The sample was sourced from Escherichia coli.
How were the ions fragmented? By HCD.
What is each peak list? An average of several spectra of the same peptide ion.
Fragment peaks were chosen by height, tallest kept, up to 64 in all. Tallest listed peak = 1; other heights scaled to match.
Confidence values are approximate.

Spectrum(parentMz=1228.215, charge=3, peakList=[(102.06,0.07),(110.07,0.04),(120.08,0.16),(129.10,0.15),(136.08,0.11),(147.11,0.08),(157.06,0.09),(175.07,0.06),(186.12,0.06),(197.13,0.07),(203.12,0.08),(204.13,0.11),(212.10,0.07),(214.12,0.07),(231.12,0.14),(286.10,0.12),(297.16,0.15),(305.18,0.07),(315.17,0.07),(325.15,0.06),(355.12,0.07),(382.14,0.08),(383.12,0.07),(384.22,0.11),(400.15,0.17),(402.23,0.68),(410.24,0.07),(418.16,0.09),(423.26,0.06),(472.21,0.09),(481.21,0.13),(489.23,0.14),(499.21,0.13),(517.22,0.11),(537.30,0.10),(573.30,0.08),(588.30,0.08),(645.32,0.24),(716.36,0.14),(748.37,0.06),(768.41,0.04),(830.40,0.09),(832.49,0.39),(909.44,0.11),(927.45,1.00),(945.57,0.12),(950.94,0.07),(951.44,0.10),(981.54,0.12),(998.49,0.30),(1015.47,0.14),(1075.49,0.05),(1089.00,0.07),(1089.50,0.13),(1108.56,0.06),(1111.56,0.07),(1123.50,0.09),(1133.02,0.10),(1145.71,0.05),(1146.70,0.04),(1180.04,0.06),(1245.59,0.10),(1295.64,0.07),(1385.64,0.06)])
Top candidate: SSEGGVFN[+0.9840]N[+0.9840]AAQVWNHTFYWNC[+57.0215]LAPNAGGEPTGK
Confidence: unlikely
Lower-ranked matches: SSEGGVFNN[+0.9840]AAQVWN[+0.9840]HTFYWNC[+57.0215]LAPNAGGEPTGK (unlikely); SSEGGVFN[+0.9840]NAAQVWN[+0.9840]HTFYWNC[+57.0215]LAPNAGGEPTGK (unlikely)
Fragment annotation for the first candidate: y1 (147.11) | y2 (204.13) | y3 (305.18) | y4 (402.23) | y6 (588.30) | y7 (645.32) | y8 (716.36) | y9 (830.40) | y10 (927.45) | y11 (998.49) | y12 (1111.56) | y14 (1385.64) | b2 (175.07) | b5 (418.16) | b6 (517.22) | y1-18 (129.10) | y2-18 (186.12) | y4-18 (384.22) | y10-18 (909.44) | b2-18 (157.06) | b3-18 (286.10) | b5-18 (400.15) | b6-18 (499.21) | a6 (489.23) | int. PN (212.10) | int. GGV (214.12) | imm E (102.06) | imm H (110.07) | imm F (120.08) | imm Y (136.08)